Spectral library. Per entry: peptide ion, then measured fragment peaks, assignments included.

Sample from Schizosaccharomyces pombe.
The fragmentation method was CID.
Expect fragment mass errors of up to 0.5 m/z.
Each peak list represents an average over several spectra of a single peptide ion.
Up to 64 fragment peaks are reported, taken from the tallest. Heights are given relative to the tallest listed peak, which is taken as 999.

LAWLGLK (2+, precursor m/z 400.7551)
130.0 12
147.1 14
157.1 110 a2
158.1 16
159.1 36 imm(W)
185.1 154 b2
185.9 16
227.2 32
240.8 12
243.2 10
260.3 12
261.3 15
273.2 14
274.4 16
282.3 29
284.0 10
287.1 15
299.7 10
300.2 24 y3-NH3
305.5 16
308.9 32
313.0 11
317.2 85 y3
318.3 17
322.6 10
326.1 12
336.4 19
339.2 30
341.3 20
344.0 11
352.9 24
354.1 31
355.2 66
356.4 15
359.8 20
364.9 23
365.3 40
366.3 35
371.0 49
372.1 18
373.1 22
430.4 79 y4
431.5 22 y4 isotope
456.4 23 a4
484.3 31 b4
485.0 14
541.3 17
542.4 13
616.4 999 y5
617.4 244 y5 isotope
654.4 38 b6
655.5 12 b6 isotope
687.5 162 y6
688.5 37 y6 isotope
How sure: very high, 99%

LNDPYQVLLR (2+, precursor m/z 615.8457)
211.1 33 b2-NH3
228.1 70 b2
244.3 55
288.2 128 y2
325.1 39 b3-H2O
326.1 40 b3-NH3
343.2 202 b3
389.3 37
401.3 242 y3
444.9 105 y7++
493.8 26
500.4 214 y4
502.3 239 y8++
514.2 33
519.8 27
523.0 101
542.0 26
543.4 41
548.2 48
549.3 39
551.3 30
552.6 26
559.4 55
573.7 112
579.7 27
584.9 35
588.2 32
589.4 51
628.4 62 y5
681.5 67
682.5 28
687.3 42
710.4 67
714.4 29
715.5 43
731.5 68
765.4 27
777.9 34
786.2 27
791.4 113 y6
796.5 42
797.6 27
801.9 26
813.4 63 b7-NH3
814.4 32 b7-NH3 isotope
816.6 33
830.3 111 b7
831.3 25 b7 isotope
873.3 26
888.5 999 y7
889.5 151 y7 isotope
898.6 32
925.7 29
926.3 68
927.4 29
943.4 76 b8
985.5 73 y8-H2O
986.5 106 y8-NH3
987.6 29 y8-NH3 isotope
1003.5 654 y8
1004.5 157 y8 isotope
1039.4 88
1044.6 25
1056.5 67 b9
How sure: very high, 99%

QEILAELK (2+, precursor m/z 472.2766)
260.2 35 y2
343.6 10
354.2 37 b3-NH3
371.2 17
389.3 104 y3
436.7 11
439.2 40
454.1 39
456.6 15
460.3 118 y4
461.1 17 y4 isotope
463.2 999 precursor-H2O++
463.8 99
486.7 13
538.2 95 b5-NH3
543.2 13
573.4 50 y5
599.8 34
657.4 14
666.2 22
667.3 18
684.4 16 b6
686.5 29 y6
How sure: very high, 99%

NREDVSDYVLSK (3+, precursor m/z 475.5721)
197.0 147
293.7 431
301.1 311
307.6 239
317.1 191
329.0 144
342.3 185
345.2 160
347.2 189 y3
351.3 349 b6++
362.9 224 y6++
382.0 185
406.3 793 y7++
408.8 307 b7++
413.6 174
415.1 168
417.1 156
431.1 175
432.0 199
438.6 146
440.1 190
443.7 256
444.4 164
445.6 211
446.4 292 y4
447.4 188
448.6 295
451.6 132
452.7 383
453.5 272
454.6 335
457.2 624
458.3 177
460.7 394
463.5 394
466.1 999
467.2 484
468.9 524
490.4 223 b8++
515.1 185
531.5 199
539.8 151 b9++
540.4 173
544.4 141
559.3 237
564.4 132
565.2 158
568.4 133
579.6 278
596.5 263 b10++
598.0 178
609.4 274 y5
614.4 594 b5
622.3 138
630.7 192
633.5 131
639.9 190 b11++
659.5 185
679.5 268
680.4 174
687.5 130
701.3 156
724.5 328 y6
811.5 391 y7
How sure: very high, 99%

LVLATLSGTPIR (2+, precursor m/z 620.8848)
385.3 223 y3
397.4 23 b4
413.8 19
480.3 21 b5-H2O
486.4 122 y4
498.4 35 b5
505.9 76
514.9 62
518.3 27
525.4 46
543.3 265 y5
567.8 74
576.5 19
583.4 20
584.3 25
585.3 61
586.4 20
589.4 21
590.8 23
591.3 19
593.4 137 b6-H2O
594.3 37 b6-H2O isotope
598.3 29
599.2 36
600.2 34
601.3 40
602.8 153
604.6 32
605.5 20
606.6 24
608.0 41
609.1 42
609.8 31
611.8 999 precursor-H2O++
612.4 87
630.4 85 y6
631.4 20 y6 isotope
662.4 38
680.3 104 b7-H2O
698.3 116 b7
708.1 28
719.4 28
725.4 23 y7-H2O
737.4 48 b8-H2O
743.5 76 y7
755.4 61 b8
764.0 22
765.2 29
793.8 20
810.3 25
811.4 37
815.5 23
820.4 28
823.8 31
826.4 31 y8-H2O
838.5 139 b9-H2O
844.4 103 y8
845.5 20 y8 isotope
856.4 122 b9
915.5 55 y9
1010.6 22 y10-H2O
1028.6 78 y10
1048.6 21 b11-H2O
1066.6 21 b11
How sure: very high, 99%